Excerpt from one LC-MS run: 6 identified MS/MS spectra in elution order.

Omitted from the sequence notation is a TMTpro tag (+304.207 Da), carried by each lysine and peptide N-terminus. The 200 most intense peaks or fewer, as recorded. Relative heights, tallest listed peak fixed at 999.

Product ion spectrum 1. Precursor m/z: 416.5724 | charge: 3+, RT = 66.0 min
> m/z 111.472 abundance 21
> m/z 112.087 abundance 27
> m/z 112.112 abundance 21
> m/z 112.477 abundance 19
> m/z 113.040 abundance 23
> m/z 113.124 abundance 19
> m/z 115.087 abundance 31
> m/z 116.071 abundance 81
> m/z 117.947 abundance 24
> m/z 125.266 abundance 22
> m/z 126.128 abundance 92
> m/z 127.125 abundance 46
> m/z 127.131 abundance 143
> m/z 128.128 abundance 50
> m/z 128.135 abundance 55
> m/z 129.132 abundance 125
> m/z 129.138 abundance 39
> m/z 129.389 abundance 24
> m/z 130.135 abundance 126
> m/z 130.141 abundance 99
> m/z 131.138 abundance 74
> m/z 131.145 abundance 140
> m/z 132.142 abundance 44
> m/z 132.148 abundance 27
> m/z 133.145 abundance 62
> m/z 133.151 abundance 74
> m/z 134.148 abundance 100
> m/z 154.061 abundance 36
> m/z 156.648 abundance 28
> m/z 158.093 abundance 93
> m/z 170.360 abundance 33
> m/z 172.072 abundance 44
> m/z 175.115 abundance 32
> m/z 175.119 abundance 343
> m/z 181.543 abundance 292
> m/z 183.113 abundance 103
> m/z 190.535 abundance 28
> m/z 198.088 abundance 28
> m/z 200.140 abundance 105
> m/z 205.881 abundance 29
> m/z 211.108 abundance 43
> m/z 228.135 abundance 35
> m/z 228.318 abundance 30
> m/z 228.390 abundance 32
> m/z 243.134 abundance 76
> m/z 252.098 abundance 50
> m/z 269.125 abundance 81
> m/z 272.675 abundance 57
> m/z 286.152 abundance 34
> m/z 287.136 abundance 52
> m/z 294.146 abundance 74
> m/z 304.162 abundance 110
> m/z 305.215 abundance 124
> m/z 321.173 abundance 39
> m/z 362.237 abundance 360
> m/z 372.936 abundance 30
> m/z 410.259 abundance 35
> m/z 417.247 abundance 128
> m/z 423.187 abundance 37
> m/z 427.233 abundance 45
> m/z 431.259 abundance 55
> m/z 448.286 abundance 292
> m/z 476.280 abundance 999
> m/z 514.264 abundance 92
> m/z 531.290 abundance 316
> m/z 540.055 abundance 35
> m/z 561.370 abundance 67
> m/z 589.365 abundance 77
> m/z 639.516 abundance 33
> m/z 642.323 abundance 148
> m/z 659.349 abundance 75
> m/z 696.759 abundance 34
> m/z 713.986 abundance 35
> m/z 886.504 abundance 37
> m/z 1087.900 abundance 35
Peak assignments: 175.119 y1, 304.162 y2, 531.290 y4, 659.349 y5, 362.237 b1, 476.280 b2, 589.365 b3, 158.093 y1-NH3, 286.152 y2-H2O, 287.136 y2-NH3, 514.264 y4-NH3, 642.323 y5-NH3, 321.173 y5-H2O++, 448.286 a2, 561.370 a3, 200.140 int(NL-CO), 228.135 int(NL), 243.134 int(LE), 112.087 immonium R-NH3, 305.215 whole tag, 126.128 reporter ion, 127.125 reporter ion, 127.131 reporter ion, 128.128 reporter ion, 128.135 reporter ion, 129.132 reporter ion, 129.138 reporter ion, 130.135 reporter ion, 130.141 reporter ion, 131.138 reporter ion, 131.145 reporter ion, 132.142 reporter ion, 132.148 reporter ion, 133.145 reporter ion, 133.151 reporter ion, 134.148 reporter ion
Possible identities:
1) GNLQNLER 0.99
Monoisotopic mass: 1246.6954 Da
Order not fixed by the main ion series: N5-L6

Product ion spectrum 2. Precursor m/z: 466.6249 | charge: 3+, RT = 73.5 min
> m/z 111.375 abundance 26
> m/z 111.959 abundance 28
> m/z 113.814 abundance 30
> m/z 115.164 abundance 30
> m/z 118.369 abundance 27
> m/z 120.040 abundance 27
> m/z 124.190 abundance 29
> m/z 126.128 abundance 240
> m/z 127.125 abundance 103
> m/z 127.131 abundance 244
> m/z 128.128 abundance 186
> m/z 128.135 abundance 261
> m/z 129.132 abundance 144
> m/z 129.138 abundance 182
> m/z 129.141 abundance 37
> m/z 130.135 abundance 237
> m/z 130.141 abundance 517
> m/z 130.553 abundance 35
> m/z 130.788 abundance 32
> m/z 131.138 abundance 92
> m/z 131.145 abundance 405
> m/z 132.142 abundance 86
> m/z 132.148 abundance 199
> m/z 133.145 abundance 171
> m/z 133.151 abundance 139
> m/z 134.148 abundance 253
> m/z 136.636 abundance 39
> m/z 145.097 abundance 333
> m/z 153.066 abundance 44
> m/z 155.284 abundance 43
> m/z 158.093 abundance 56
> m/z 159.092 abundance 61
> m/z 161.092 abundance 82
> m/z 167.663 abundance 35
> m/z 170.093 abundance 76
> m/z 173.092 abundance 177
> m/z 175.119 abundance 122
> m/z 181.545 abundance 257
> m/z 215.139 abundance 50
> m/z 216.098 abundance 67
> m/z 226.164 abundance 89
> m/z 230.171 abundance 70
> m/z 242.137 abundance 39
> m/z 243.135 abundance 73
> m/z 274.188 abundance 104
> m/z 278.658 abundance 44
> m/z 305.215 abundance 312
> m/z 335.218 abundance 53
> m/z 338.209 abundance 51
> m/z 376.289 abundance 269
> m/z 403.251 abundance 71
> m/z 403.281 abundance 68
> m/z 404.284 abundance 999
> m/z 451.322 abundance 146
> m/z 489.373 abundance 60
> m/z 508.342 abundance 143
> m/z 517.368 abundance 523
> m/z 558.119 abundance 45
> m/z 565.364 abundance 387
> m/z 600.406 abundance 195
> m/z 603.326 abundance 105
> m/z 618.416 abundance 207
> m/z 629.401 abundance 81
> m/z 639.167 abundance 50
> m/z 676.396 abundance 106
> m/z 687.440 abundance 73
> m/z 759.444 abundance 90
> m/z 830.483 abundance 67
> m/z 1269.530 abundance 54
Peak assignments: 451.322 y1, 226.164 y1++, 508.342 y2, 565.364 y3, 404.284 b1, 517.368 b2, 618.416 b3, 676.396 y4-NH3, 600.406 b3-H2O, 687.440 b4-H2O, 376.289 a1, 489.373 a2, 215.139 int(IT), 216.098 int(SQ), 305.215 whole tag, 126.128 reporter ion, 127.125 reporter ion, 127.131 reporter ion, 128.128 reporter ion, 128.135 reporter ion, 129.132 reporter ion, 129.138 reporter ion, 129.141 reporter ion, 130.135 reporter ion, 130.141 reporter ion, 131.138 reporter ion, 131.145 reporter ion, 132.142 reporter ion, 132.148 reporter ion, 133.145 reporter ion, 133.151 reporter ion, 134.148 reporter ion
Possible identities:
1) VITSQGGK 0.98
Monoisotopic mass: 1396.8535 Da
Order not fixed by the main ion series: S4-Q5

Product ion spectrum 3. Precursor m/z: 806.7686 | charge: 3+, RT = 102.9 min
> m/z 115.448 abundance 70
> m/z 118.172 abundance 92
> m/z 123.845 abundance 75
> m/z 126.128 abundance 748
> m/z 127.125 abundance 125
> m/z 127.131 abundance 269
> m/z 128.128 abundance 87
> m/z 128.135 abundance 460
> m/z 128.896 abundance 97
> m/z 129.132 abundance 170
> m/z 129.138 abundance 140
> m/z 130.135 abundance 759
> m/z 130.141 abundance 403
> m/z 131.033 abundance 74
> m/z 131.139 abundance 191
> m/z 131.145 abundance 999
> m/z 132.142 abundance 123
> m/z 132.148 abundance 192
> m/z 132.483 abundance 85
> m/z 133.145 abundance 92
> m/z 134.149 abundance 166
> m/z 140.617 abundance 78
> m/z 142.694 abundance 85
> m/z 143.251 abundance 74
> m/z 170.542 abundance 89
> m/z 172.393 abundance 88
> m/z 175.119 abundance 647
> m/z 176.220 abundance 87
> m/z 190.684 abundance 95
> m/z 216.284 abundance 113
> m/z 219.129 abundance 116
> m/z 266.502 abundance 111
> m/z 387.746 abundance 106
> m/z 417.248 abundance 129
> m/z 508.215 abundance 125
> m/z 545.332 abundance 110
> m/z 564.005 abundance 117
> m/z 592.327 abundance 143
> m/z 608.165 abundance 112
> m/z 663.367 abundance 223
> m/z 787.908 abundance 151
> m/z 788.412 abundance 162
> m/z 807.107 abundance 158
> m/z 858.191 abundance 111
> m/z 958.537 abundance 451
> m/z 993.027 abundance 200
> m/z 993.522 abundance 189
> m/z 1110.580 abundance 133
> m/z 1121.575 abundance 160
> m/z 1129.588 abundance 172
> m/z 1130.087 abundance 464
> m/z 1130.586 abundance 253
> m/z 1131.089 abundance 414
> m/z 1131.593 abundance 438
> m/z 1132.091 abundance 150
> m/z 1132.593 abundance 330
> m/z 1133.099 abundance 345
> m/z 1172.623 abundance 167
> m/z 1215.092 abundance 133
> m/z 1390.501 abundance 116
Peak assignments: 175.119 y1, 417.248 y3, 958.537 y8, 1172.623 y10, 993.027 y18++, 592.327 b3, 663.367 b4, 787.908 b12++, 126.128 reporter ion, 127.125 reporter ion, 127.131 reporter ion, 128.128 reporter ion, 128.135 reporter ion, 129.132 reporter ion, 129.138 reporter ion, 130.135 reporter ion, 130.141 reporter ion, 131.139 reporter ion, 131.145 reporter ion, 132.142 reporter ion, 132.148 reporter ion, 133.145 reporter ion, 134.149 reporter ion, 788.412 b12++ iso1, 993.522 y18++ iso1
Possible identities:
1) ETGAIGQERVDNVNTIIER 0.90
Monoisotopic mass: 2417.2835 Da
Order not fixed by the main ion series: T2-G3, I5-R9, V10-D11, V13-I16, I17-E18

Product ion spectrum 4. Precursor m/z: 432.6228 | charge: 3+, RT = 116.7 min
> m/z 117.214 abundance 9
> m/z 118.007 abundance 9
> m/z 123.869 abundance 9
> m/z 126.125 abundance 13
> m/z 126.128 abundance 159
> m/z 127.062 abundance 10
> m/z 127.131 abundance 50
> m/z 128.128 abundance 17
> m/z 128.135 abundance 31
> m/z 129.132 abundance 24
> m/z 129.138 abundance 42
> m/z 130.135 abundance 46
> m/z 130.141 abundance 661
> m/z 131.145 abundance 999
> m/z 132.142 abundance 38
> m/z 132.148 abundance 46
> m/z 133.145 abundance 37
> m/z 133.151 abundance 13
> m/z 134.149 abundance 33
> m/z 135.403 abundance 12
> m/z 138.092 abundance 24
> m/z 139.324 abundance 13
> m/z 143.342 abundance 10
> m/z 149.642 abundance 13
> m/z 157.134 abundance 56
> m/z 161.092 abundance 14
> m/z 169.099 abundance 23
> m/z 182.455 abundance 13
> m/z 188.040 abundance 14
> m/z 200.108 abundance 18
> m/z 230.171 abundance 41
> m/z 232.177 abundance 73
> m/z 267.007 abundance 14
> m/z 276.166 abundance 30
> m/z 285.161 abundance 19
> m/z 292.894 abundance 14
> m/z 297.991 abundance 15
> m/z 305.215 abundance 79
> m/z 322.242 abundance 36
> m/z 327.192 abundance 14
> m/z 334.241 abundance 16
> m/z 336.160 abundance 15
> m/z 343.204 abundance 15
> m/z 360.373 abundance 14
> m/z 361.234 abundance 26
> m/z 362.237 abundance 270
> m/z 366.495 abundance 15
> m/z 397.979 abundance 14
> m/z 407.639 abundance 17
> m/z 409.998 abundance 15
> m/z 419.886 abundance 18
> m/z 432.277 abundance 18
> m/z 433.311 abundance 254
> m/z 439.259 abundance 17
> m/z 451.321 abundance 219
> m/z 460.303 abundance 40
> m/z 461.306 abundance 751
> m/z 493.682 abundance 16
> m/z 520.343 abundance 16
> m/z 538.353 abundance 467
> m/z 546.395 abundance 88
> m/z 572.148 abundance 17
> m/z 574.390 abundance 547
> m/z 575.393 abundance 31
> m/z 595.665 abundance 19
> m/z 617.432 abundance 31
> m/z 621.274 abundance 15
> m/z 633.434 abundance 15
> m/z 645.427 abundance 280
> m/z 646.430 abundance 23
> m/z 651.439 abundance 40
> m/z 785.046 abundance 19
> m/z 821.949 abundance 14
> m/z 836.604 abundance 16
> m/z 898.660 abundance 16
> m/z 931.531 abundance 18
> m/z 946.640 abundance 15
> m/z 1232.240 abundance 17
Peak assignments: 451.321 y1, 538.353 y2, 651.439 y3, 362.237 b1, 461.306 b2, 574.390 b3, 645.427 b4, 433.311 y1-H2O, 520.343 y2-H2O, 633.434 y3-H2O, 334.241 a1, 546.395 a3, 617.432 a4, 305.215 whole tag, 126.125 reporter ion, 126.128 reporter ion, 127.131 reporter ion, 128.128 reporter ion, 128.135 reporter ion, 129.132 reporter ion, 129.138 reporter ion, 130.135 reporter ion, 130.141 reporter ion, 131.145 reporter ion, 132.142 reporter ion, 132.148 reporter ion, 133.145 reporter ion, 133.151 reporter ion, 134.149 reporter ion, 575.393 b3 iso1, 646.430 b4 iso1
Possible identities:
1) GVIAISK 0.98
Monoisotopic mass: 1294.8470 Da
Order not fixed by the main ion series: none

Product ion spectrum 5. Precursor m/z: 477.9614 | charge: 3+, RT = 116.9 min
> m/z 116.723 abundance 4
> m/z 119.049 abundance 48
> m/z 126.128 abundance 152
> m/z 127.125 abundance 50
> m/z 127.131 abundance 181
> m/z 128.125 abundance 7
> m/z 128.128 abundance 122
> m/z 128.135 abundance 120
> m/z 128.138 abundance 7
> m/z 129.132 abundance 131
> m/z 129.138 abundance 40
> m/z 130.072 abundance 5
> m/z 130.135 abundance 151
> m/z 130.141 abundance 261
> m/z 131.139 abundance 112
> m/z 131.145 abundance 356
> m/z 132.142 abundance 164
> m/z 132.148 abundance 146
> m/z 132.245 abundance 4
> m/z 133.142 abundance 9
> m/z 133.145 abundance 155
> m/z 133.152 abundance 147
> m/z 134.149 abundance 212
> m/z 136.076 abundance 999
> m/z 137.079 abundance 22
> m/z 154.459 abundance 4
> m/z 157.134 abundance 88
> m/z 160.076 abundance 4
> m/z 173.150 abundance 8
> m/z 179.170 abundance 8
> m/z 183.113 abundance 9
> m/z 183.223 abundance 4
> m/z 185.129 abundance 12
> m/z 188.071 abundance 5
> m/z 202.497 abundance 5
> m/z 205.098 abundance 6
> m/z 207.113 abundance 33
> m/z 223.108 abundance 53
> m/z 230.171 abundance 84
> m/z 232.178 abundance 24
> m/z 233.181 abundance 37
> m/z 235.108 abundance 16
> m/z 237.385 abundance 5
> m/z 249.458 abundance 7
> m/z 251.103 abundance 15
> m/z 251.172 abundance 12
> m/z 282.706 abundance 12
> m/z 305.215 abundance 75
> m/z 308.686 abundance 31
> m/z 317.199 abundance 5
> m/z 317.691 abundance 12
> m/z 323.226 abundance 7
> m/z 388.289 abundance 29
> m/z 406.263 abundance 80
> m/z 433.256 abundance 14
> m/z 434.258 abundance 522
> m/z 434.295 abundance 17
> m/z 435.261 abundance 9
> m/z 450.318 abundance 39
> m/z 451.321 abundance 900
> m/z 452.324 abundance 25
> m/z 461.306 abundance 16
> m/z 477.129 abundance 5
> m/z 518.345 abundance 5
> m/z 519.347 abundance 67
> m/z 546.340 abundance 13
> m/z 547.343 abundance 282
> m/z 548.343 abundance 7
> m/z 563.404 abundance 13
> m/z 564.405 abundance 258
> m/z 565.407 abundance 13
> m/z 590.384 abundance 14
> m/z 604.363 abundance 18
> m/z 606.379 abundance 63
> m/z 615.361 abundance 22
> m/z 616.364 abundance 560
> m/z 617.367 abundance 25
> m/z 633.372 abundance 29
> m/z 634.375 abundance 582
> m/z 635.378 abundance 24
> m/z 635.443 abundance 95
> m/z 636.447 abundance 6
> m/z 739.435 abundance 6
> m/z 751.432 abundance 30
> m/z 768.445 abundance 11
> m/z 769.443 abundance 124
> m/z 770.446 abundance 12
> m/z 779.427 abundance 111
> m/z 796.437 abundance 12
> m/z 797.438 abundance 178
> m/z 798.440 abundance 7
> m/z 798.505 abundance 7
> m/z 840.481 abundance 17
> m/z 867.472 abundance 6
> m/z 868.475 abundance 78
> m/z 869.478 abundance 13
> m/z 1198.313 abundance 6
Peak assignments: 451.321 y1, 564.405 y2, 282.706 y2++, 635.443 y3, 798.505 y4, 434.258 b1, 547.343 b2, 634.375 b3, 797.438 b4, 868.475 b5, 434.295 y1-NH3, 616.364 b3-H2O, 779.427 b4-H2O, 406.263 a1, 519.347 a2, 606.379 a3, 769.443 a4, 840.481 a5, 157.134 int(AI-CO), 185.129 int(AI), 207.113 int(YA-CO), 223.108 int(SY-CO), 235.108 int(YA), 251.103 int(SY), 136.076 immonium Y, 305.215 whole tag, 126.128 reporter ion, 127.125 reporter ion, 127.131 reporter ion, 128.125 reporter ion, 128.128 reporter ion, 128.135 reporter ion, 128.138 reporter ion, 129.132 reporter ion, 129.138 reporter ion, 130.135 reporter ion, 130.141 reporter ion, 131.139 reporter ion, 131.145 reporter ion, 132.142 reporter ion, 132.148 reporter ion, 133.142 reporter ion, 133.145 reporter ion, 133.152 reporter ion, 134.149 reporter ion, 137.079 immonium Y iso1, 435.261 b1 iso1, 452.324 y1 iso1, 548.343 b2 iso1, 565.407 y2 iso1, 617.367 b3-H2O iso1, 635.378 b3 iso1, 636.447 y3 iso1, 770.446 a4 iso1, 798.440 b4 iso1, 869.478 b5 iso1
Possible identities:
1) EISYAIK 0.99
Monoisotopic mass: 1430.8630 Da
Order not fixed by the main ion series: none

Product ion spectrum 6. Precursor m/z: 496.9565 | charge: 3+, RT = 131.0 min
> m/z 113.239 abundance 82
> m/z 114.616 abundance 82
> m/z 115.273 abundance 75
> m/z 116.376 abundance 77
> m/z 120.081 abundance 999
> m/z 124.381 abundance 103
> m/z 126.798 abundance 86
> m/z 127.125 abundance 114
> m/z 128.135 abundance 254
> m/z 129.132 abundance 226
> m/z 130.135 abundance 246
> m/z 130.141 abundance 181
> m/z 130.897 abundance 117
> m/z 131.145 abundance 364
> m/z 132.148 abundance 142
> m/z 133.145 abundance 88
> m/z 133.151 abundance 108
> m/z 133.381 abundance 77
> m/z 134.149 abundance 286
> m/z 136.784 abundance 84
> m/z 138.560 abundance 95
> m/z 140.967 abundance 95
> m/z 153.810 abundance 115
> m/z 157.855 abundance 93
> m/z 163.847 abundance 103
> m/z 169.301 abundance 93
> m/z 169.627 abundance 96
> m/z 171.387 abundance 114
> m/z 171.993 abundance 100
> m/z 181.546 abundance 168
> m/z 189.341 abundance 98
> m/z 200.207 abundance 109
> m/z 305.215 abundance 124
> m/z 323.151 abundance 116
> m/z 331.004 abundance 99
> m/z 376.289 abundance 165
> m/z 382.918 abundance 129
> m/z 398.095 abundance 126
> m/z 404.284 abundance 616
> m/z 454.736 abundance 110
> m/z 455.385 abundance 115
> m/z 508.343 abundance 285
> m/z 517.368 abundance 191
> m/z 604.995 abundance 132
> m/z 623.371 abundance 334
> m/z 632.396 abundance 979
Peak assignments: 508.343 y2, 623.371 y3, 404.284 b1, 517.368 b2, 632.396 b3, 376.289 a1, 120.081 immonium F, 305.215 whole tag, 127.125 reporter ion, 128.135 reporter ion, 129.132 reporter ion, 130.135 reporter ion, 130.141 reporter ion, 131.145 reporter ion, 132.148 reporter ion, 133.145 reporter ion, 133.151 reporter ion, 134.149 reporter ion
Possible identities:
1) VIDFSDGK 0.95
Monoisotopic mass: 1487.8481 Da
Order not fixed by the main ion series: F4-S5, G7-K8

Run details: Material from Mus musculus was analysed. The study asks whether chronic fluoxetine treatment in young adulthood changes the synaptic proteome of the cerebral cortex in the Ts65Dn Down syndrome mouse model compared with euploid littermates. Male trisomic and euploid mice received fluoxetine or water from 28 to 88 days of age (4 per group), and synaptic fractions were compared by multiplexed quantitative proteomics. Recorded for this sample: strain: Ts65Dn x B6C3F1 offspring; material: cerebral cortex synaptic fraction; extract: Triton-insoluble synaptic fraction. Digestion protease: trypsin. Instrument for these spectra: Orbitrap Fusion.